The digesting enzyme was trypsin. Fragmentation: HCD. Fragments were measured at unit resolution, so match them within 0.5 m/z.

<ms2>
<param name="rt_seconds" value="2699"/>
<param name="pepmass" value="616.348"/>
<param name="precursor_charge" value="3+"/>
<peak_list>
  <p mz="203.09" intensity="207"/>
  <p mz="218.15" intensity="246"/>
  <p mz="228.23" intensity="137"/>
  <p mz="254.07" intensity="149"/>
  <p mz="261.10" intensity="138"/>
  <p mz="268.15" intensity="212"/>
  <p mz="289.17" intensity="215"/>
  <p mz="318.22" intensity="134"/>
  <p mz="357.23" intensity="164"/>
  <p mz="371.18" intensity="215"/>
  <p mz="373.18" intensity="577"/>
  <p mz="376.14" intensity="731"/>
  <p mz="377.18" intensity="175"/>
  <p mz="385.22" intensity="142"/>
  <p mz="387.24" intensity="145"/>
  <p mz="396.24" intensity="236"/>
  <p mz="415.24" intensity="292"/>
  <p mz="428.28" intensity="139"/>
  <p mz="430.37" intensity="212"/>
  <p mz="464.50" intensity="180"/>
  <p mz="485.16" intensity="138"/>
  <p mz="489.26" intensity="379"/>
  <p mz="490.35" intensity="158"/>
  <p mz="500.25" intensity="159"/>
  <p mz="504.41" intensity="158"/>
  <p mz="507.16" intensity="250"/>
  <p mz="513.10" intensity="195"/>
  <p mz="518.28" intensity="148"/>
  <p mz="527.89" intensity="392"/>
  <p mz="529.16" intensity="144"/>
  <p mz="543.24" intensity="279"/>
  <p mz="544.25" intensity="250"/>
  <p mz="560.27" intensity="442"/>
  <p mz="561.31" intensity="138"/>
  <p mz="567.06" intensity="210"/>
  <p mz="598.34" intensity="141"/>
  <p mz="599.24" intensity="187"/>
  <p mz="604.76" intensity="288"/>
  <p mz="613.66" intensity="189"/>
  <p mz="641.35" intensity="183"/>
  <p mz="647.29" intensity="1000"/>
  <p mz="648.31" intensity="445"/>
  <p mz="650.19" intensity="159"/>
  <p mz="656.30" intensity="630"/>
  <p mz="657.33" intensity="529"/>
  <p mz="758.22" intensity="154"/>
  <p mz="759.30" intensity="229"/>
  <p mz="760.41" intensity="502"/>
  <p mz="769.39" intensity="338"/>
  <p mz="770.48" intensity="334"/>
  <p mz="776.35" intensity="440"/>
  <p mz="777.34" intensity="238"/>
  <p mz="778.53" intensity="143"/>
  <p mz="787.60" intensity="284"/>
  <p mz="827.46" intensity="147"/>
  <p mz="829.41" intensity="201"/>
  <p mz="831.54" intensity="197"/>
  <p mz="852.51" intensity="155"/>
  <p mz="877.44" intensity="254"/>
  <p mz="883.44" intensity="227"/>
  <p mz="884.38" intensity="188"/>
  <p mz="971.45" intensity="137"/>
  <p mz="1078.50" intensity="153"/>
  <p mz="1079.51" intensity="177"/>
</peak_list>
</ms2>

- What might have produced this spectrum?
  1. KPGIFLLGGSTESAISAAK | firm

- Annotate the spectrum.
  y2 at 218.15 | y3 at 289.17 | y4 at 376.14 | y5 at 489.26 | y6 at 560.27 | y7 at 647.29 | y8 at 776.35 | y9 at 877.44 | y12 at 1078.50 | b4 at 396.24 | b5 at 543.24 | b6 at 656.30 | b7 at 769.39 | b7^2 at 385.22 | b9 at 883.44 | y8-NH3 at 759.30 | y4 isotope at 377.18 | y5 isotope at 490.35 | y6 isotope at 561.31 | y7 isotope at 648.31 | y8 isotope at 777.34

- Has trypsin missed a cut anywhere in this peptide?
  No missed cleavages.

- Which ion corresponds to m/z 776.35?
  You are looking at y8 at m/z 776.35, which corresponds to the last 8 residues (ESAISAAK), charge 1+.

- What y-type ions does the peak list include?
  y2, y3, y4, y5, y6, y7, y8, y9 and y12.